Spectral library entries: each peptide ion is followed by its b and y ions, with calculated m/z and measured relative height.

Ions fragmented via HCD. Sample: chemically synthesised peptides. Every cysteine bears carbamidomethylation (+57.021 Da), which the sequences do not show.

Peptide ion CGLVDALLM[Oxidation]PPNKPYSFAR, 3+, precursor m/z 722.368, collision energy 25
175.119	1	y1
218.059	25	b2
331.143	73	b3
430.212	19	b4
545.239	5	b5
588.812	21	y10^2+
616.276	3	b6
662.329	19	y11^2+
713.365	4	b13^2+
718.871	31	y12^2+
729.360	5	b7
740.373	2	y6
775.413	20	y13^2+
810.932	32	y14^2+
842.444	3	b8
868.445	100	y15^2+
917.980	72	y16^2+
974.522	10	y17^2+
982.510	1	y8
1003.032	3	y18^2+
1079.563	1	y9
1176.616	13	y10

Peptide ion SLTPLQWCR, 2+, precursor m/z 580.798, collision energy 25
175.119	3	y1
201.123	44	b2
302.171	33	b3
325.147	1	y4^2+
335.150	3	y2
381.689	2	y5^2+
399.224	1	b4
430.216	99	y6^2+
480.740	76	y7^2+
512.308	1	b5
521.229	11	y3
537.282	1	y8^2+
640.366	1	b6
649.287	15	y4
762.372	7	y5
826.446	1	b7
859.424	100	y6
960.472	24	y7
986.476	1	b8

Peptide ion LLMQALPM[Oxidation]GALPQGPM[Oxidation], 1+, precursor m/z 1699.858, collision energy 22
545.239	96	y5
658.323	28	y6
670.396	22	b6
914.484	6	b8
1030.470	100	y10
1042.542	16	b10
1155.626	98	b11
1380.738	5	b13

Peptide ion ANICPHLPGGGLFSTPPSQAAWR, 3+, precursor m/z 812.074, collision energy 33
175.119	14	y1
186.087	17	b2
299.171	13	b3
408.212	11	y7^2+
432.235	4	y3
456.738	76	y8^2+
503.272	4	y4
507.262	5	y9^2+
537.761	9	b11^2+
594.303	5	b12^2+
693.314	9	b6
718.363	10	y6
806.398	34	b7
815.416	39	y7
912.469	100	y8
1013.516	10	y9
1074.515	16	b11
1100.548	17	y10
1187.599	16	b12
1247.617	6	y11

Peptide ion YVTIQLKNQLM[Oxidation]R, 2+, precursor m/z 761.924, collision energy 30
175.119	27	y1
263.139	52	b2
322.154	6	y2
364.187	69	b3
435.238	11	y3
477.271	10	b4
523.792	12	y8^2+
563.297	14	y4
580.334	20	y9^2+
605.329	14	b5
630.858	100	y10^2+
677.340	51	y5
680.392	20	y11^2+
805.435	49	y6
918.519	56	y7
1046.578	60	y8
1088.610	6	b9
1159.662	16	y9
1260.709	35	y10

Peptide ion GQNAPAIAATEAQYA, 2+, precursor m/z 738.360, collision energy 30
186.087	55	b2
253.118	100	y2
300.130	44	b3
371.167	68	b4
381.177	18	y3
452.214	7	y4
468.220	7	b5
539.257	16	b6
652.341	56	b7
682.304	6	y6
723.378	18	b8
753.341	3	y7
794.416	12	b9
824.378	7	y8
895.463	7	b10
1024.506	6	b11
1095.543	7	b12
1105.552	10	y11
1223.601	11	b13

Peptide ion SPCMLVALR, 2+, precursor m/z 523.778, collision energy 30
175.119	22	y1
185.092	24	b2
288.203	8	y2
345.123	25	b3
359.240	31	y3
431.736	13	y7^2+
458.309	55	y4
476.163	11	b4
480.262	80	y8^2+
571.393	79	y5
589.247	8	b5
702.433	84	y6
862.464	100	y7
872.437	2	b8
959.516	2	y8

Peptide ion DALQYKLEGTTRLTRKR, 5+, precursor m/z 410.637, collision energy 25
175.119	29	y1
187.071	40	b2
300.155	5	b3
363.560	30	y9^3+
406.574	21	y10^3+
444.269	62	y11^3+
486.967	30	y12^3+
541.321	100	y13^3+
544.836	7	y9^2+
584.008	23	y14^3+
609.357	6	y10^2+
665.899	13	y11^2+

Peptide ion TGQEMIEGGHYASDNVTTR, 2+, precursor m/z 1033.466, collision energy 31
175.119	23	y1
287.135	32	b3
377.214	17	y3
416.178	61	b4
547.218	40	b5
590.326	67	y5
792.385	35	y7
825.881	16	y15^2+
863.422	50	y8
982.942	26	y18^2+
1026.485	67	y9
1040.447	18	b10
1163.544	35	y10
1220.565	33	y11
1274.547	19	b12
1277.587	95	y12
1406.630	100	y13
1519.714	50	y14
1650.754	25	y15

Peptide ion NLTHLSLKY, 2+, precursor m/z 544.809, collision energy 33
182.081	100	y1
228.134	53	b2
290.166	6	b5^2+
310.176	71	y2
329.182	16	b3
380.721	18	y6^2+
423.260	9	y3
431.245	39	y7^2+
466.241	45	b4
487.787	9	y8^2+
510.292	41	y4
579.325	69	b5
623.376	42	y5
666.357	87	b6
760.435	67	y6
779.441	48	b7
861.483	92	y7
907.536	10	b8

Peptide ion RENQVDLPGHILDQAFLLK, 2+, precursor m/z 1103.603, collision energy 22
719.445	50	y6
742.348	89	b6
808.413	11	b14^2+
843.932	16	b15^2+
855.432	36	b7
917.466	34	b16^2+
974.008	91	b17^2+
1030.550	100	b18^2+
1351.773	34	y12
1372.733	11	b12
1464.857	59	y13
1487.760	40	b13

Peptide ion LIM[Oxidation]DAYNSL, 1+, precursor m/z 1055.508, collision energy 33
219.134	4	y2
227.175	47	b2
333.177	8	y3
374.211	64	b3
489.238	95	b4
560.275	100	b5
723.338	23	b6
829.340	5	y7
837.381	5	b7
924.413	11	b8